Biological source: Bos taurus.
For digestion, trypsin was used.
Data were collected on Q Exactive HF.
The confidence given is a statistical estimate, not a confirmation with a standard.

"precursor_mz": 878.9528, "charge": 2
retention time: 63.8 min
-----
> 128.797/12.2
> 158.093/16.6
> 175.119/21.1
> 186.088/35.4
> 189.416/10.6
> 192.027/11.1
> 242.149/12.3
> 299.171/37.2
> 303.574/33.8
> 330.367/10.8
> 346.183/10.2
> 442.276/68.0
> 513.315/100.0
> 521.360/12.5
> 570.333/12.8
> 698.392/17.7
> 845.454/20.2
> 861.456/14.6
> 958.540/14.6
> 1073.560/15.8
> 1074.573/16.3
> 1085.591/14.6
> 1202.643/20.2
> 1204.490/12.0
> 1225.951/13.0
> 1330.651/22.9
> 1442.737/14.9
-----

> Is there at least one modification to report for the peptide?
No, nothing to report.

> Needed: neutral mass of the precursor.
It is 1755.891 Da, since (m/z − 1.00728) × 2 gives that value.

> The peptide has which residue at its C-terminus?
R (arginine).

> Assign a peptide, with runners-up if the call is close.
NAIQQEDLFQQPGLR
Confidence: 99%

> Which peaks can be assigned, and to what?
a2 = 158.093, y1 = 175.119, b2 = 186.088, internal IQ = 242.149, b3 = 299.171, y4 = 442.276, y5 = 570.333, y6 = 698.392, y7 = 845.454, y8 = 958.540, y9 = 1073.560, y11 = 1330.651

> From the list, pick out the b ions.
b2 and b3.

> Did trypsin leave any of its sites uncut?
None were missed.

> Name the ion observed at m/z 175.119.
m/z 175.119 = y1; the last residue (R), charge 1+.